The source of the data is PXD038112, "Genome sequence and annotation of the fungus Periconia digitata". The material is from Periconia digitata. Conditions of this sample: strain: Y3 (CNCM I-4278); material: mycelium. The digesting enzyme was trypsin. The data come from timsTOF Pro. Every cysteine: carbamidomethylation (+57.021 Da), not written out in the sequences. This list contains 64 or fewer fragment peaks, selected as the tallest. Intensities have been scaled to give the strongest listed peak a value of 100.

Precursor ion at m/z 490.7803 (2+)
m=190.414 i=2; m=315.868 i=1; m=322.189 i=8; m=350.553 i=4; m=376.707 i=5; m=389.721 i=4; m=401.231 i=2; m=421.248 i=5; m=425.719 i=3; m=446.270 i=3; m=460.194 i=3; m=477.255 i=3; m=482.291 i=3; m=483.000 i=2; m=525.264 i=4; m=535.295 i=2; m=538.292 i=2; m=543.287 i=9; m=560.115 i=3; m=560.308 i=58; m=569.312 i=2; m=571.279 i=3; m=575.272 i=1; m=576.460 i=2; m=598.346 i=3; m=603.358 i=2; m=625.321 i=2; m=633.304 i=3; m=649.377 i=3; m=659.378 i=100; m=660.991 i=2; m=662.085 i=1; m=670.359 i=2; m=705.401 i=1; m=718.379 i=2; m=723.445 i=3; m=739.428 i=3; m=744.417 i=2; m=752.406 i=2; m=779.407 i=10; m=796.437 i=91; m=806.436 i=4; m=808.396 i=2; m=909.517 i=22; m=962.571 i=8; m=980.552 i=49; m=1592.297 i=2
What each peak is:
446.270 y(4)
560.308 y(5)
659.378 y(6)
796.437 y(7)
909.517 y(8)
322.189 b(3)
421.248 b(4)
535.295 b(5)
705.401 b(7)
806.436 b(8)
543.287 y(5)-NH3
779.407 y(7)-NH3
389.721 y(7)-H2O++
980.552 parent
Ranking:
1. AIHVNLGTR [confident]
Modified residues: none
Chemical formula: C42H73N15O12
Bonds covered: 7 of 8
From protein: aldehyde dehydrogenase (NAD(+)) (PDIGIT_LOCUS9962, A0A9W4UIK8)